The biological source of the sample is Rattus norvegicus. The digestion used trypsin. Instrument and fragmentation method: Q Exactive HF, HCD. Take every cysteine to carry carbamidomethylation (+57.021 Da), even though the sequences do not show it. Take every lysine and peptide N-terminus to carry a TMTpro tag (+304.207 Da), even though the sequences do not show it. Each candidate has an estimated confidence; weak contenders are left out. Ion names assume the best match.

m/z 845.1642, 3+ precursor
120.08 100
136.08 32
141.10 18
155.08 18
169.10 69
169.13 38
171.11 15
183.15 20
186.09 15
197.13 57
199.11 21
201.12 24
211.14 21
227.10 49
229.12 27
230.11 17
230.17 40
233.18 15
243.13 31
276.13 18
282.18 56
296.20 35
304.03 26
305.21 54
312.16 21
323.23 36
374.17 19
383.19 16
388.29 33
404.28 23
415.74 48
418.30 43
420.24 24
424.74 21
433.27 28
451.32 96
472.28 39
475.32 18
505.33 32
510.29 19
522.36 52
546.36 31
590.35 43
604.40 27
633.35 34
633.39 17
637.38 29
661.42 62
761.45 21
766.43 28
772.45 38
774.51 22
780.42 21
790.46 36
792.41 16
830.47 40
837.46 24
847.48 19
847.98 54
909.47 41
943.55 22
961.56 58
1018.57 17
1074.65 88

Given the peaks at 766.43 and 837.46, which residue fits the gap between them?
Here the gap is 71.03, a match for alanine (A) with its residue mass of 71.04.

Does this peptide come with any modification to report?
No, none.

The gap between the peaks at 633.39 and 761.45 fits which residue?
The distance between the peaks is 128.06, which fits the residue mass of glutamine (Q), 128.06.

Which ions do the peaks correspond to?
282.18 int LPA | 305.21 cleaved tag | 433.27 b1 | 451.32 y1 | 505.33 y2-NH3 | 510.29 int PAIVE | 522.36 y2 | 546.36 b2 | 633.39 b3 | 637.38 y3 | 761.45 b4 | 766.43 y4 | 830.47 b5-H2O | 837.46 y5 | 943.55 b6-H2O | 961.56 b6 | 1074.65 b7

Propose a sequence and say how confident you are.
QLSQSLLPAIVELAEDAK (firm, 99%)

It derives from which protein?
Serine/threonine-protein phosphatase 2A 65 kDa regulatory subunit A beta isoform (Ppp2r1b, Q4QQT4), residues 411 to 428 (not unique: other genes encoding it, 1).

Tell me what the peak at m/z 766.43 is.
m/z 766.43 is assigned as y4, that is, the last 4 residues (EDAK), charge 1+.

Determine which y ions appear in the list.
y1, y2, y3, y4 and y5.

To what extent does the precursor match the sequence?
Calc. m/z 845.1626, error +1.9 ppm.